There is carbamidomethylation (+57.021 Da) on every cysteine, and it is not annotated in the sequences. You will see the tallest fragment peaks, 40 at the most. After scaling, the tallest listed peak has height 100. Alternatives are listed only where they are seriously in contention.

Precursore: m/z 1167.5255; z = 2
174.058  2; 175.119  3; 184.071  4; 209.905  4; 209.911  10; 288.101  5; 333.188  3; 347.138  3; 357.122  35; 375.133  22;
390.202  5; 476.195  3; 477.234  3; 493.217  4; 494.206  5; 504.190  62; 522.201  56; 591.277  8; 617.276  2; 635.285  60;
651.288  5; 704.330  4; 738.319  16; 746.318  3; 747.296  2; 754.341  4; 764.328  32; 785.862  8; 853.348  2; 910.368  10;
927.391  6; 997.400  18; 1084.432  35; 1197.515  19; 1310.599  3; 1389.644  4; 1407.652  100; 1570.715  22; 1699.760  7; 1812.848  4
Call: (+42.01)-MNSFLEYPILSSGDSGTCSAR
Posterior probability: 99%
Chemical formula: C98H152N26O36S2 | Calculated mass: 2333.0304 Da | Error: +2.6 ppm | Matched intensity: 95% | Species: Homo sapiens
Marked peaks: 175.119 (y1), 333.188 (y3), 493.217 (y4), 651.288 (y6), 738.319 (y7), 853.348 (y8), 910.368 (y9), 997.400 (y10), 1084.432 (y11), 1197.515 (y12), 1310.599 (y13), 1407.652 (y14), 704.330 (y14++), 1570.715 (y15), 785.862 (y15++), 1699.760 (y16), 1812.848 (y17), 174.058 (b1), 288.101 (b2), 375.133 (b3), 522.201 (b4), 635.285 (b5), 764.328 (b6), 927.391 (b7), 476.195 (y4-NH3), 1389.644 (y14-H2O), 357.122 (b3-H2O), 504.190 (b4-H2O), 617.276 (b5-H2O), 746.318 (b6-H2O), 747.296 (b6-NH3), 347.138 (a3), 494.206 (a4), 390.202 (int(FLE)), 477.234 (int(SFLE))

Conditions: The biological source of the sample is Homo sapiens. Experimental condition: strain: U2OS; material: cells; extract: SUMO-modified peptides enriched; method: Q Exactive HF, fractionated; fraction: fraction 4. The digestion used trypsin. The data were collected using HCD fragmentation.